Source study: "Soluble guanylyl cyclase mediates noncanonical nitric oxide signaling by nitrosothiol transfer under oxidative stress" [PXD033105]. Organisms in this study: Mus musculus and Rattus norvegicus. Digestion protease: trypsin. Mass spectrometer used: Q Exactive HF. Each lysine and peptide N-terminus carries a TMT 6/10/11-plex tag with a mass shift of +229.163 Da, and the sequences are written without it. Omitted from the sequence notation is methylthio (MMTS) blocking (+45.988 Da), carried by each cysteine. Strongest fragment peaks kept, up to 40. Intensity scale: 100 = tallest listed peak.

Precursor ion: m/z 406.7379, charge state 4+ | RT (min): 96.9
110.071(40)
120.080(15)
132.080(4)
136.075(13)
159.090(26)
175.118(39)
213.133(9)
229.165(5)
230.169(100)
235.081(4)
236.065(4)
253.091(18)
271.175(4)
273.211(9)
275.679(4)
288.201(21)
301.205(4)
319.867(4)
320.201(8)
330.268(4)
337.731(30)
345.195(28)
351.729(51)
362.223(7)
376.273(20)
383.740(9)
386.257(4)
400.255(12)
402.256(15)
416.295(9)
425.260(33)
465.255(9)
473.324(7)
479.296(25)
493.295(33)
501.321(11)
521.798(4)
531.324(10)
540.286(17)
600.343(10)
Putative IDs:
#1 DKPWVDHLR, 99%
Modifications: only the fixed ones | Calculated mass: 1622.9299 Da | Share of listed intensity explained: 65% | Backbone bonds with an ion: 8 of 8 | From protein: Inositol-trisphosphate 3-kinase C (Itpkc, Q80ZG2) | Organism: Rattus norvegicus
Assignments: 110.071: H immonium, 159.090: W immonium, 175.118: y1, 213.133: y3++, 230.169: cleaved tag, 253.091: DH internal, 271.175: y2-NH3, 288.201: y2, 345.195: b1, 351.729: b2++, 400.255: b3++, 425.260: y3, 493.295: b4++, 540.286: y4, 600.343: b6++